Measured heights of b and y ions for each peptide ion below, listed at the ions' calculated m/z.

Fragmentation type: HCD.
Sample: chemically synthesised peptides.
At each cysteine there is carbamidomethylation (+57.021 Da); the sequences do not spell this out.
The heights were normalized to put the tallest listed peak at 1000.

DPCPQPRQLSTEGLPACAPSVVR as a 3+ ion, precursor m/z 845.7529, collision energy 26
175.119		58 y1
274.187		17 y2
373.118		126 b3
394.708		19 y7++
478.753		812 y9++
535.295		32 y10++
546.766		28 b9++
557.341		133 y5
598.229		32 b5
628.378		61 y6
705.328		48 b12++
733.838		450 b13++
788.408		146 y7
790.380		273 b14++
838.907		16 b15++
859.445		66 y8
956.498		1000 y9
969.515		66 y18++
989.959		28 b18++
1069.582		20 y10
1082.071		128 y20++
1126.604		47 y11
1466.669		21 b13

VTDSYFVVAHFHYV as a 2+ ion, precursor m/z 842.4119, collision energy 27
201.123		348 b2
281.150		319 y2
418.208		312 y3
684.840		506 y11++
702.336		975 y5
702.341		975 b12++
713.314		284 b6
773.373		846 y6
783.872		564 b13++
792.878		428 y13++
872.441		893 y7
971.510		716 y8
1118.578		1000 y9
1483.700		446 y12

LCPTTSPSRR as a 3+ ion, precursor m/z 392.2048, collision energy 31
175.119		118 y1
274.122		95 b2
301.672		22 y5++
352.196		51 y6++
402.720		89 y7++
451.246		1000 y8++
515.305		51 y4
531.261		113 y9++
703.385		25 y6

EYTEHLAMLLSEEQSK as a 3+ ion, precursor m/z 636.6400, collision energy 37
147.113		210 y1
234.145		277 y2
293.113		26 b2
362.203		190 y3
491.246		334 y4
620.289		229 y5
660.262		131 b5
707.321		1000 y6
709.337		63 b12++
773.346		218 b6
820.405		371 y7
844.384		490 b7
933.489		100 y8
975.424		335 b8
1088.508		116 b9

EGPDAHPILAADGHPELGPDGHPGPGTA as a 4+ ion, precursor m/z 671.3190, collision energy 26
187.071		121 b2
191.103		283 y2
453.209		206 y10++
481.720		155 y11++
499.251		662 y6
607.247		103 b6
622.631		49 y20+++
651.310		267 y14++
692.676		122 y22+++
693.331		250 y8
738.363		113 y23+++
748.350		208 y16++
762.042		332 y24+++
800.384		715 y25+++
804.376		91 b16++
805.863		324 y17++
808.358		106 y9
831.391		51 b26+++
832.735		431 y26+++
841.382		892 y18++
851.742		197 y27+++
865.074		57 b27+++
876.900		1000 y19++
889.429		62 b18++
905.411		178 y10
933.442		458 y20++
962.433		183 y11
1023.979		70 b21++
1038.511		356 y22++
1075.517		103 y12
1169.546		108 b24++
1301.612		248 y14

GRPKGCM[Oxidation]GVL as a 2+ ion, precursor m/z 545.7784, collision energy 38
132.102		214 y1
214.130		1000 b2
231.170		138 y2
248.653		36 b5++
328.668		82 b6++
402.186		106 b7++
430.697		353 b8++
435.227		49 y4
439.217		54 y8++
439.278		407 b4
480.231		144 b9++
496.299		334 b5
656.330		249 b6
803.365		114 b7
860.387		351 b8
877.427		118 y8
959.455		88 b9